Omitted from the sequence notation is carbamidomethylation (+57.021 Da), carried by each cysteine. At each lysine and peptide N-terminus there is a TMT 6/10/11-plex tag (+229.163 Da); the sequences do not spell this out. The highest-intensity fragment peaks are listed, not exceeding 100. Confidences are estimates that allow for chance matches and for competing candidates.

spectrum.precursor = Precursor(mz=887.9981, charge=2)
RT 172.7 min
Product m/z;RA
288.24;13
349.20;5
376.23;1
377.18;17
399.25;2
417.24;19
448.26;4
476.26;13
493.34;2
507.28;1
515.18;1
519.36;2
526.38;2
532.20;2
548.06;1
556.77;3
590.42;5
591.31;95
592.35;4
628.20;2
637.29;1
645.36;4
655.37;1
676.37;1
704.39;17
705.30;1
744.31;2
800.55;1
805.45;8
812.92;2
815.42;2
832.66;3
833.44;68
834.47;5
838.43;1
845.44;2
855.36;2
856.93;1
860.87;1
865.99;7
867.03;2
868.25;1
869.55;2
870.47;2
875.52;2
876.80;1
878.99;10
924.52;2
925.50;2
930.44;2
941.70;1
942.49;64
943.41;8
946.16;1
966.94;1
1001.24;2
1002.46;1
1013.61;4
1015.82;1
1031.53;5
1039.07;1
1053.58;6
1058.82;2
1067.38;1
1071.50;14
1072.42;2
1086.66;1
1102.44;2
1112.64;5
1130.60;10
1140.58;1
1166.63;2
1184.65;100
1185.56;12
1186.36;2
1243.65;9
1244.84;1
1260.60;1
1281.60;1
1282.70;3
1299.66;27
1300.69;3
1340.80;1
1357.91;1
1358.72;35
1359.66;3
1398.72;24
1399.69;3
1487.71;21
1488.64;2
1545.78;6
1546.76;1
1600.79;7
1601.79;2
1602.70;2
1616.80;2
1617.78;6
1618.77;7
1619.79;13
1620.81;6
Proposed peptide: FVDLEPTVIDEIR, probability 99%
Monoisotopic mass: 1773.9716 Da
Error: +5.7 ppm
Explained intensity: 84%
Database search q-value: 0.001
From protein: Tubulin alpha-4A chain (TUBA4A, P68366)
Protein positions: 67-79
Order taken from the database: none
Fragment annotation: 288.24 y2; 417.24 y3; 532.20 y4; 645.36 y5; 744.31 y6; 845.44 y7; 942.49 y8; 1071.50 y9; 1184.65 y10; 1299.66 y11; 1398.72 y12; 377.18 b1; 476.26 b2; 591.31 b3; 704.39 b4; 833.44 b5; 1031.53 b7; 1130.60 b8; 1243.65 b9; 1358.72 b10; 1487.71 b11; 1600.79 b12; 399.25 y3-H2O; 924.52 y8-H2O; 1053.58 y9-H2O; 1282.70 y11-NH3; 815.42 b5-H2O; 1013.61 b7-H2O; 1112.64 b8-H2O; 349.20 a1; 448.26 a2; 805.45 a5; 878.99 p-H2O²⁺; 592.35 b3 iso1; 705.30 b4 iso1; 834.47 b5 iso1; 943.41 y8 iso1; 1072.42 y9 iso1; 1185.56 y10 iso1; 1244.84 b9 iso1; 1300.69 y11 iso1; 1359.66 b10 iso1; 1399.69 y12 iso1; 1488.64 b11 iso1; 1601.79 b12 iso1

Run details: The biological material was derived from Homo sapiens. The protease used was trypsin. Instrument: Orbitrap Fusion, CID. Fragment m/z values are accurate only to about 0.5.